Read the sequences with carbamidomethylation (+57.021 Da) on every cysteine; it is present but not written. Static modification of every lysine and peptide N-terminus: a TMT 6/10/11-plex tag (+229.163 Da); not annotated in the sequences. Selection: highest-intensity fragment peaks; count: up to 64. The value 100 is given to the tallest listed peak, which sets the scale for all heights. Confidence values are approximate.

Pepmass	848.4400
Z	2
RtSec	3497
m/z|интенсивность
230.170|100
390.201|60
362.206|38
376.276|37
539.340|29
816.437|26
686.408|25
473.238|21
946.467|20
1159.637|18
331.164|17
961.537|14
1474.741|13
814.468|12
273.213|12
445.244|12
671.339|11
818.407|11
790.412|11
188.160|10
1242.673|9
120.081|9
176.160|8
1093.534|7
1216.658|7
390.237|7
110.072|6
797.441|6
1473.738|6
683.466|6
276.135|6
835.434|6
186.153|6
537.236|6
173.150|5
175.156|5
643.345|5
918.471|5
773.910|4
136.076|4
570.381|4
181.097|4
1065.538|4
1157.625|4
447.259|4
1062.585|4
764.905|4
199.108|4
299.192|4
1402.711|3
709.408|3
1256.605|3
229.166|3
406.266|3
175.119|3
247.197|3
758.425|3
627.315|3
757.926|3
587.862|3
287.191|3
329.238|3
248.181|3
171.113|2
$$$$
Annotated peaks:
376.28: y1
539.34: y2
686.41: y3
814.47: y4
961.54: y5
1062.59: y6
1159.64: y7
390.20: b1
537.24: b2
797.44: y4-NH3
1242.67: y8-CH4SO
473.24: b2-CH4SO
671.34: b4-CH4SO
818.41: b5-CH4SO
946.47: b6-CH4SO
1093.53: b7-CH4SO
1256.61: b8-CH4SO
362.21: a1
816.44: precursor-CH4SO^2+
120.08: imm. F
136.08: imm. Y
230.17: cleaved tag
First choice: CM(+15.99)PTFQFYK
Confidence: confident
Elemental formula: C73[13C]8H120N14[15N]2O19S2
Calculated monoisotopic mass: 1694.8566 Da
Precursor error: +5.2 ppm
Intensity explained: 67%
Backbone bonds with an ion: 8 of 8
Protein: Thioredoxin (Txn, P10639)
Residues: 73-81
Species: Mus musculus
Neutral mass: 1694.865 Da

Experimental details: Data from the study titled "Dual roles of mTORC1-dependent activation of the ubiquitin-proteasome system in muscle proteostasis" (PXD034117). Sample source (organism): Mus musculus. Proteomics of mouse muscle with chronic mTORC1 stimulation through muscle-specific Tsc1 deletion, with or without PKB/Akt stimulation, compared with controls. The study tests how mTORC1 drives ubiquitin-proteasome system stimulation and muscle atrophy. Sample conditions: material: skeletal muscle. Protein digestion was performed with trypsin. Data acquired on Q Exactive HF.